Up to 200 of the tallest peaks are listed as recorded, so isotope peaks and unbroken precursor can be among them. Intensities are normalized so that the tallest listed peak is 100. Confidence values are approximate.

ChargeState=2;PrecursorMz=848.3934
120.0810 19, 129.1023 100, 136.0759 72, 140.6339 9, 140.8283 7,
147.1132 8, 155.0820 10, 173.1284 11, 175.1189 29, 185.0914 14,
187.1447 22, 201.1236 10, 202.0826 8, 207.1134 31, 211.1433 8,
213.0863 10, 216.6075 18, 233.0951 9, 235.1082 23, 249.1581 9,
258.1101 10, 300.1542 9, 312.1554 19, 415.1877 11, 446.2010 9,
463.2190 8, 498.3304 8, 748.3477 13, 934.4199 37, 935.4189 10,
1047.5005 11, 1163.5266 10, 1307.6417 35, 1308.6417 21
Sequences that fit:
- AYLDADIGEWMQQR [90%]
Formula: C74H110N20O24S
Theoretical neutral mass: 1694.7723 Da
Mass error: -0.0 ppm
Explained intensity: 38%
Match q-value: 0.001
Protein match: Ribosomal RNA small subunit methyltransferase J (rsmJ, B4F016)
Position in protein: 133-146
Observed mass: 1694.772 Da
Order not shown by the fragments: A1-Y2, L3-D4, A5-D6, G8-E9, W10-Q13
Labelled peaks:
136.0759 → imm Y
934.4199 → y7+
207.1134 → a2+
175.1189 → y1+
235.1082 → b2+
748.3477 → y5+
1047.5005 → y8+
935.4189 → y7+ isotope
300.1542 → internal LDA
463.2190 → b4+

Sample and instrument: Organisms in this study: Candida albicans and Proteus mirabilis HI4320. enzyme=trypsin. Analysis was carried out on Q Exactive HF.